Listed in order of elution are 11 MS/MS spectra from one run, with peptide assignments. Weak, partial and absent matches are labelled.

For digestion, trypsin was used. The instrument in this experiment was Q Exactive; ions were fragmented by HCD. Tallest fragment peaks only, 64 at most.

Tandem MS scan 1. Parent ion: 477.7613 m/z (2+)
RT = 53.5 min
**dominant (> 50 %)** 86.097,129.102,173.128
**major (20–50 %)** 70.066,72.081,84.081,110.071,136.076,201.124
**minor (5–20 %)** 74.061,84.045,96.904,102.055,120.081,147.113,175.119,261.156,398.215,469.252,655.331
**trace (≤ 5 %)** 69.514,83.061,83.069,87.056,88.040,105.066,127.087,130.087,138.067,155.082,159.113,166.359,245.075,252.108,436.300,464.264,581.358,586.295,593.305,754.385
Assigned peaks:
147.113 y1
261.156 y2
398.215 y3
469.252 y4
655.331 y5
201.124 b2
129.102 y1-H2O
130.087 y1-NH3
173.128 a2
252.108 HN internal
72.081 V immonium
84.081 K-NH3 immonium
86.097 L/I immonium
87.056 N immonium
110.071 H immonium
Plausible peptides:
* SIVWAHNK 0.99
Molecular formula: C44H67N13O11
Bond coverage: 6 of 7

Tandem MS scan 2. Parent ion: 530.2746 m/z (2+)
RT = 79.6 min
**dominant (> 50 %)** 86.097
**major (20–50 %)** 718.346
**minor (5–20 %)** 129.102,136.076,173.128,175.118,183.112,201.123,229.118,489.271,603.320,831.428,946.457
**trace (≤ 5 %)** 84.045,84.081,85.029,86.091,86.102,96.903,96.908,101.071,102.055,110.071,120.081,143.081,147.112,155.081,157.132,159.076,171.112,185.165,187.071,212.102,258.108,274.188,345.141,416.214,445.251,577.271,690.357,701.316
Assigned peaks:
175.118 y1
274.188 y2
489.271 y4
603.320 y5
718.346 y6
831.428 y7
416.214 y7++
946.457 y8
229.118 b2
701.316 y6-NH3
201.123 a2
86.097 L/I immonium
Plausible peptides:
* IDIN[+0.9840]NTNVR 0.80
* IDLN[+0.9840]NTNVR 0.15

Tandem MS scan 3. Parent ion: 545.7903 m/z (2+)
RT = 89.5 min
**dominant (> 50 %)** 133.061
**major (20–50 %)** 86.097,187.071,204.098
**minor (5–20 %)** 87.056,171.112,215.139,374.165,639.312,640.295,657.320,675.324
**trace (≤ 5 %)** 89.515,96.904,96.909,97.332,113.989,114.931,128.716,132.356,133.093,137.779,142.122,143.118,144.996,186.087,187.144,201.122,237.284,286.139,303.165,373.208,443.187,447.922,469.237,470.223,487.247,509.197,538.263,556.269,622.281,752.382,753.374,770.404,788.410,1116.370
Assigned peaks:
133.061 y1
204.098 y2
303.165 y3
215.139 b2
487.247 b5
675.324 b7
788.410 b8
186.087 y2-H2O
187.071 y2-NH3
286.139 y3-NH3
469.237 b5-H2O
470.223 b5-NH3
556.269 b6-H2O
657.320 b7-H2O
770.404 b8-H2O
187.144 a2
143.118 VA-CO internal
171.112 VA internal
373.208 ASTI internal
374.165 TSNA internal
86.097 L/I immonium
87.056 N immonium
Plausible peptides:
* ITSNASTIVAN 0.99
Molecular formula: C45H79N13O18
Bond coverage: 6 of 10

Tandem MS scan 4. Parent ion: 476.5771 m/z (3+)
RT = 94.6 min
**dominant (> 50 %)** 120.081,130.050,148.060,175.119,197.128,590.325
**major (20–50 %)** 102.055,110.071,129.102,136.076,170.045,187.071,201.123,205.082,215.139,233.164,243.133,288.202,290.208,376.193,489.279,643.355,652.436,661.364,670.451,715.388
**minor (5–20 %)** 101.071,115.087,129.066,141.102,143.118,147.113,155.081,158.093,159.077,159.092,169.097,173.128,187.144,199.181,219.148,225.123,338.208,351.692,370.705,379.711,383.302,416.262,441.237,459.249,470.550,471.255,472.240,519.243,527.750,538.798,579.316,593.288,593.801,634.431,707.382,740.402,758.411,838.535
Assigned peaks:
148.060 y1
205.082 y2
472.240 y9++
593.288 y11++
243.133 b2
130.050 y1-H2O
187.071 y2-H2O
527.750 y10-H2O++
225.123 b2-H2O
338.208 b3-H2O
102.055 a1
215.139 a2
110.071 H immonium
120.081 F immonium
Plausible peptides:
* EILEAHKGPFTGE 0.60

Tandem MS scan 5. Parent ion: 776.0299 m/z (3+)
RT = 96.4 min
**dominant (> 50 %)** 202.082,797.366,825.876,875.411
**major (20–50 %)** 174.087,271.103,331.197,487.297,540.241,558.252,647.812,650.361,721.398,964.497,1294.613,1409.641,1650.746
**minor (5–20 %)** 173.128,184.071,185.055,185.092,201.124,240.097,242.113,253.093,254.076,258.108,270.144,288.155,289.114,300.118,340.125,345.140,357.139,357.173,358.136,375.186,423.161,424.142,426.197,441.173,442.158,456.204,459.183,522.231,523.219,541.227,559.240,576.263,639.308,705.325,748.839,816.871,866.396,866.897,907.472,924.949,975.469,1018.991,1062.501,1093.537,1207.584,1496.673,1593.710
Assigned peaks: no ion series assigned
Plausible peptides: unidentified

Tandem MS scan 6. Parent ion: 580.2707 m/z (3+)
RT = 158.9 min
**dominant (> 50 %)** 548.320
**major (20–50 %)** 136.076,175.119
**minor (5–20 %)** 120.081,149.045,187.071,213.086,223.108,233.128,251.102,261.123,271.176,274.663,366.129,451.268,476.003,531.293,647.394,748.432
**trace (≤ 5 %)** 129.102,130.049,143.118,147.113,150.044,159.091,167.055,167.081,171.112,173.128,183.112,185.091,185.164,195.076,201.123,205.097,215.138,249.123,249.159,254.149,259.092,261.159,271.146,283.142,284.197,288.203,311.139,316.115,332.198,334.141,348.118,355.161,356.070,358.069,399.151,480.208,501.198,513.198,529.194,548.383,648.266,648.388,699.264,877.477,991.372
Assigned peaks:
175.119 y1
288.203 y2
451.268 y3
548.320 y4
274.663 y4++
647.394 y5
748.432 y6
877.477 y7
251.102 b2
366.129 b3
529.194 b4
991.372 b8
271.176 y2-NH3
531.293 y4-NH3
348.118 b3-H2O
223.108 a2
501.198 a4
173.128 TV-CO internal
183.112 TV-H2O internal
187.071 GE internal
201.123 TV internal
205.097 FG internal
233.128 PY-CO internal
259.092 EE internal
261.123 PY internal
283.142 YF-CO internal
311.139 YF internal
316.115 GEE internal
334.141 FGE internal
513.198 SDYF internal
120.081 F immonium
136.076 Y immonium
Plausible peptides:
* YSDYFGEETVPYLR 0.99
Molecular formula: C81H111N17O26
Bond coverage: 10 of 13

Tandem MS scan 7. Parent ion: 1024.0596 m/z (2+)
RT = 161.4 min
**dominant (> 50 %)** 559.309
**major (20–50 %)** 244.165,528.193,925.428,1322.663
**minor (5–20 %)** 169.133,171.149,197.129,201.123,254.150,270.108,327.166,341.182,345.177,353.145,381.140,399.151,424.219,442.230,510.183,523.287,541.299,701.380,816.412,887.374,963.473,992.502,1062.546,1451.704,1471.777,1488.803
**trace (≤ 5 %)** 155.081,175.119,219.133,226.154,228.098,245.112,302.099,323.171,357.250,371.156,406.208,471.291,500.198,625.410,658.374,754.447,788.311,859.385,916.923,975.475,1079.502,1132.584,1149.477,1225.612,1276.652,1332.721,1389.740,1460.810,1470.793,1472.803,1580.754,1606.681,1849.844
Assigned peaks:
219.133 y2
559.309 y6
658.374 y7
625.410 b6
754.447 b7
1132.584 b10
1332.721 b12
1389.740 b13
1488.803 b14
201.123 y2-H2O
345.177 y4-H2O
541.299 y6-H2O
1276.652 y13-NH3
1470.793 b14-H2O
1471.777 b14-NH3
1460.810 a14
254.150 GVP internal
341.182 PVGS internal
442.230 PVGST internal
Plausible peptides:
* VLNGLKETYNSLGVPVGSTV 0.90
Molecular formula: C91H151N23O30
Bond coverage: 7 of 19

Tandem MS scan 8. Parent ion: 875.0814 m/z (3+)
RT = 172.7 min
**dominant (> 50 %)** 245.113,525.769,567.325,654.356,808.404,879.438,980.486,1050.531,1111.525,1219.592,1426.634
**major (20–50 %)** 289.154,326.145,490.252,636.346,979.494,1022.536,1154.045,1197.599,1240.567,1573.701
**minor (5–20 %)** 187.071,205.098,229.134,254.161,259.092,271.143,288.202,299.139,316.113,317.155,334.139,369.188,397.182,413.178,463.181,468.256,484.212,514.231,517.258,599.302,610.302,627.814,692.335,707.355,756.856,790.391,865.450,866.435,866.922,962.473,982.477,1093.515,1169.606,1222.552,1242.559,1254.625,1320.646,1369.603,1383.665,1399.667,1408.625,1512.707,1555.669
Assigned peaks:
1573.701 y13
254.161 b2
369.188 b3
468.256 b4
567.325 b5
654.356 b6
865.450 b9
979.494 b10
490.252 b10++
1050.531 b11
525.769 b11++
636.346 b6-H2O
962.473 b10-NH3
517.258 b11-NH3++
1022.536 a11
326.145 PGGN internal
397.182 PGGNA internal
Plausible peptides:
* RPDVVSPGGNAYGQEM[+15.9949]TATC[+57.0215]LRDL 0.90
Molecular formula: C108H175N33O39S2
Bond coverage: 8 of 23

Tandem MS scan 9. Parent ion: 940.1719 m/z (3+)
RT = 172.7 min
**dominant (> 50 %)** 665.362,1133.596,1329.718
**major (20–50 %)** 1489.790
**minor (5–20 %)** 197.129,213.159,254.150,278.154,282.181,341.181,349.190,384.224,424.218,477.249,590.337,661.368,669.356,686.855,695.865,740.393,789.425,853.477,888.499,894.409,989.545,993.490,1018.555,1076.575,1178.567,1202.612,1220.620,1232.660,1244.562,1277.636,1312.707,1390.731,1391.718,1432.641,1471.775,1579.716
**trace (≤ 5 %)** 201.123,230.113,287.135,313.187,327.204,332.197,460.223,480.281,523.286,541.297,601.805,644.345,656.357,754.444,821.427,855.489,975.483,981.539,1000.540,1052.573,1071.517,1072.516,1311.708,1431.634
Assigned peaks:
278.154 y2
349.190 y3
477.249 y4
590.337 y5
661.368 y6
789.425 y7
888.499 y8
989.545 y9
1076.575 y10
1232.660 y12
1329.718 y13
665.362 y13++
213.159 b2
327.204 b3
384.224 b4
754.444 b7
855.489 b8
1018.555 b9
1133.596 b10
1220.620 b11
1390.731 b13
695.865 b13++
1489.790 b14
460.223 y4-NH3
644.345 y6-NH3
1311.708 y13-H2O
1312.707 y13-NH3
656.357 y13-H2O++
480.281 b5-NH3
1000.540 b9-H2O
1202.612 b11-H2O
601.805 b11-H2O++
686.855 b13-H2O++
1471.775 b14-H2O
197.129 VP internal
201.123 SL internal
254.150 GVP internal
313.187 QAI internal
341.181 PVGS internal
541.297 PVGSTV internal
Plausible peptides:
* VLNGLKETYN[+0.9840]SLGVPVGSTVQAIQAMK 0.95
Molecular formula: C124H208N32O40S
Bond coverage: 20 of 26

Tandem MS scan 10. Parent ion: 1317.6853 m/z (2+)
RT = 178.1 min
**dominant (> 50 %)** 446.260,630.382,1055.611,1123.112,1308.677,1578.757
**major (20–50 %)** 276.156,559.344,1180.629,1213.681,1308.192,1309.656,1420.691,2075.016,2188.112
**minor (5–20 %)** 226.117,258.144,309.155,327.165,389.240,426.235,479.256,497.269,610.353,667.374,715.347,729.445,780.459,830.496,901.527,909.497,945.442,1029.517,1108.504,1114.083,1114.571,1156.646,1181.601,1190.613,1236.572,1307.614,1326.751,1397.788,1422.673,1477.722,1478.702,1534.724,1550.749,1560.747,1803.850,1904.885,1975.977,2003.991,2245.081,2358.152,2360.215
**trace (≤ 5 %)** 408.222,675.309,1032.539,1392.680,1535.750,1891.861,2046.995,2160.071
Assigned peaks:
715.347 b6
945.442 b8
1108.504 b9
1236.572 b10
1307.614 b11
1420.691 b12
1477.722 b13
1578.757 b14
2360.215 b23
258.144 y2-NH3
1560.747 b14-H2O
1308.677 precursor-H2O++
Plausible peptides:
* C[+57.0215]LN[+0.9840]GLRETYQALGTPGSSVAVAIQK 0.55

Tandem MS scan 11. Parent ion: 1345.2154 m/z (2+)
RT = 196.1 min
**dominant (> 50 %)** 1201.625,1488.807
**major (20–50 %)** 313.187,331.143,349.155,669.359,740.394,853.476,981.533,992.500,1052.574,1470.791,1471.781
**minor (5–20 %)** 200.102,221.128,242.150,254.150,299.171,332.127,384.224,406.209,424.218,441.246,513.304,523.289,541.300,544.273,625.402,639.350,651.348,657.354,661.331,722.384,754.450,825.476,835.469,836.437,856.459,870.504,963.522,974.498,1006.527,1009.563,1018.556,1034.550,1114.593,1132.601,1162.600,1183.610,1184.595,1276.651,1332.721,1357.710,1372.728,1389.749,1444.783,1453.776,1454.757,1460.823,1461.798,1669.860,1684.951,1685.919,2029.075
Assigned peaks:
349.155 y3
661.331 y6
1201.625 y12
1357.710 y14
1470.791 y15
384.224 b4
625.402 b6
754.450 b7
1018.556 b9
1132.601 b10
1332.721 b12
1389.749 b13
1488.807 b14
1684.951 b16
2029.075 b20
1114.593 b22++
331.143 y3-H2O
332.127 y3-NH3
1183.610 y12-H2O
1184.595 y12-NH3
1453.776 y15-NH3
1372.728 b13-NH3
1471.781 b14-NH3
1006.527 b20-NH3++
200.102 QA internal
242.150 IQ internal
254.150 GVP internal
299.171 VQA internal
313.187 QAI internal
441.246 QAIQ internal
541.300 PVGSTV internal
Plausible peptides:
* VLNGLKETYNSLGVPVGSTVQAIQAM 0.99
Molecular formula: C118H197N31O38S
Bond coverage: 13 of 25